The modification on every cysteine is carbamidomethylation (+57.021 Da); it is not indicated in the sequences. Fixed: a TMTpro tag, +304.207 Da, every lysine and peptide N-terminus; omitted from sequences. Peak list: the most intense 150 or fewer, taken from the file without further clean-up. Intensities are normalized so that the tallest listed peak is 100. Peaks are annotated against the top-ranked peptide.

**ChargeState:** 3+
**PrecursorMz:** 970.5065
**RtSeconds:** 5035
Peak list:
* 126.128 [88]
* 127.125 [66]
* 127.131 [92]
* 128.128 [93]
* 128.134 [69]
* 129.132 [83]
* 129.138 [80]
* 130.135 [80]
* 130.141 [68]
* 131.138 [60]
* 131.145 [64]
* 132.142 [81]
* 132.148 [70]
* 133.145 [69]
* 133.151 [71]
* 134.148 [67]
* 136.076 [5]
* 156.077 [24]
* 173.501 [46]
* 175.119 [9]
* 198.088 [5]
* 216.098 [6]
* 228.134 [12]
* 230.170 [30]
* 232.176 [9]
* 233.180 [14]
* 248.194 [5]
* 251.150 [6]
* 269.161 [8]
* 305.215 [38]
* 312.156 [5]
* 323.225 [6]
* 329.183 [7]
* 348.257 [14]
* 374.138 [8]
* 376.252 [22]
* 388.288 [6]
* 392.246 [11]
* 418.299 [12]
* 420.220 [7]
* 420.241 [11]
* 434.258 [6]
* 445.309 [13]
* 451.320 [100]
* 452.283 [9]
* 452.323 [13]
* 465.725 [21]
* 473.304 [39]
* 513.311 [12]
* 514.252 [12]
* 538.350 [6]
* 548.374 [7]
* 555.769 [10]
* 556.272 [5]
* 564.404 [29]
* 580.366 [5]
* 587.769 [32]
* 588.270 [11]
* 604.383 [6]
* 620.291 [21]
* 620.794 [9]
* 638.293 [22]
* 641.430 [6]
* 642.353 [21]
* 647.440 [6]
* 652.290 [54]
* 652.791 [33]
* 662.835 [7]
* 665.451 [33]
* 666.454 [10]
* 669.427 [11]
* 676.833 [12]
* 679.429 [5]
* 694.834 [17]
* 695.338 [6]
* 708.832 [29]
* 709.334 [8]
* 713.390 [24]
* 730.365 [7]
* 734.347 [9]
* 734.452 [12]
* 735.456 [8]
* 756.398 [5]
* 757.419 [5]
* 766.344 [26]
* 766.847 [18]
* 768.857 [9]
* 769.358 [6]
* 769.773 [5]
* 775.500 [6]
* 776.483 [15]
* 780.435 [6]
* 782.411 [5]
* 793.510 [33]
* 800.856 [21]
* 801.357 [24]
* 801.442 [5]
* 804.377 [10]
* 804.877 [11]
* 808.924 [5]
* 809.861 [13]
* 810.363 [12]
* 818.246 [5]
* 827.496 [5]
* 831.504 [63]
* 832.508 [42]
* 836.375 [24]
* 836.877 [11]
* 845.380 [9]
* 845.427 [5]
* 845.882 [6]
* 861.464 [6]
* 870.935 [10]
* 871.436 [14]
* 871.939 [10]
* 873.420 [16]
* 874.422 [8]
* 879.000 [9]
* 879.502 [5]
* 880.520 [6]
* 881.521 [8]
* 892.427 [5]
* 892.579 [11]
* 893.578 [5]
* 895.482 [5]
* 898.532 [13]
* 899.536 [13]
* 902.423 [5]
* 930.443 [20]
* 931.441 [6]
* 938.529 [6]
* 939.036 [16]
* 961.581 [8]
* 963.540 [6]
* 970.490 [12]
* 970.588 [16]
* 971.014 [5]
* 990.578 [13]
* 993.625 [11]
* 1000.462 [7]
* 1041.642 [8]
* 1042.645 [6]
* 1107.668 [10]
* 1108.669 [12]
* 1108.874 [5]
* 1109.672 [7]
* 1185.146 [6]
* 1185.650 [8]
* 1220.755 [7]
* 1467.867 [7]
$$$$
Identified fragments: 451.320 (y1), 564.404 (y2), 665.451 (y3), 793.510 (y4), 892.579 (y5), 993.625 (y6), 1107.668 (y7), 1220.755 (y8), 376.252 (b1), 513.311 (b2), 642.353 (b3), 713.390 (b4), 873.420 (b5), 930.443 (b6), 465.725 (b6++), 514.252 (b7++), 587.769 (b8++), 652.290 (b9++), 708.832 (b10++), 766.344 (b11++), 809.861 (b12++), 845.380 (b13++), 647.440 (y3-H2O), 775.500 (y4-H2O), 776.483 (y4-NH3), 800.856 (b12-H2O++), 836.375 (b13-H2O++), 1000.462 (b16-H2O++), 348.257 (a1), 845.427 (a5), 198.088 (internal NT-H2O), 216.098 (internal NT), 228.134 (internal LN), 329.183 (internal LNT), 374.138 (internal PM[Oxidation]E), 305.215 (whole tag), 126.128 (reporter ion), 127.125 (reporter ion), 127.131 (reporter ion), 128.128 (reporter ion), 128.134 (reporter ion), 129.132 (reporter ion), 129.138 (reporter ion), 130.135 (reporter ion), 130.141 (reporter ion), 131.138 (reporter ion), 131.145 (reporter ion), 132.142 (reporter ion), 132.148 (reporter ion), 133.145 (reporter ion), 133.151 (reporter ion), 134.148 (reporter ion), 452.323 (y1 M+1), 588.270 (b8++ M+1), 652.791 (b9++ M+1), 666.454 (y3 M+1), 709.334 (b10++ M+1), 766.847 (b11++ M+1), 801.357 (b12-H2O++ M+1), 810.363 (b12++ M+1), 836.877 (b13-H2O++ M+1), 845.882 (b13++ M+1), 874.422 (b5 M+1), 893.578 (y5 M+1), 931.441 (b6 M+1), 1108.669 (y7 M+1), 1109.672 (y7 M+2)
Plausible peptides:
1. AHEACGPM[Oxidation]EIDSALNTVQTLK 0.99
Modifications: oxidation on M8 | Mass error: +2.0 ppm | Bonds covered: 20 of 20 | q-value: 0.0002 | Protein's organism: Rattus norvegicus | Precursor neutral mass: 2908.498 Da | Residues the ladder does not order: none

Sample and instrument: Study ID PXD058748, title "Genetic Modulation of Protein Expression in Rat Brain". The origin of the sample is Rattus norvegicus. Conditions of this sample: material: whole brain. Digestion: trypsin. Spectra from Orbitrap Fusion, fragmentation method HCD.